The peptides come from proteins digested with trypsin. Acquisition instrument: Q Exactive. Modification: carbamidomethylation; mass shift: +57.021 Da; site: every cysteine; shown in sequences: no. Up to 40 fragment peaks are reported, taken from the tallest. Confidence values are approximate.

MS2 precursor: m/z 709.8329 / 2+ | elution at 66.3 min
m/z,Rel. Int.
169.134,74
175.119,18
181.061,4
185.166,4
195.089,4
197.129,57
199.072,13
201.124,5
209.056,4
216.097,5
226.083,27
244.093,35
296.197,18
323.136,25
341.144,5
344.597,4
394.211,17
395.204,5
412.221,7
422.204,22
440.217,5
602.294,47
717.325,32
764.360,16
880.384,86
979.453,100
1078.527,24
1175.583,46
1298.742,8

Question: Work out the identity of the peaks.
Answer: 169.134 = internal PV-CO, 175.119 = y1, 197.129 = internal PV, 216.097 = a2, 226.083 = b2-H2O, 244.093 = b2, 296.197 = internal PVV, 323.136 = b3-H2O, 341.144 = b3, 412.221 = a4, 422.204 = b4-H2O, 440.217 = b4, 602.294 = y4, 717.325 = y5, 880.384 = y6, 979.453 = y7, 1078.527 = y8, 1175.583 = y9

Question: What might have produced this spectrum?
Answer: ENPVVYDYYTR
Conf.: 0.99

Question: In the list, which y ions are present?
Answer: y1, y4, y5, y6, y7, y8 and y9.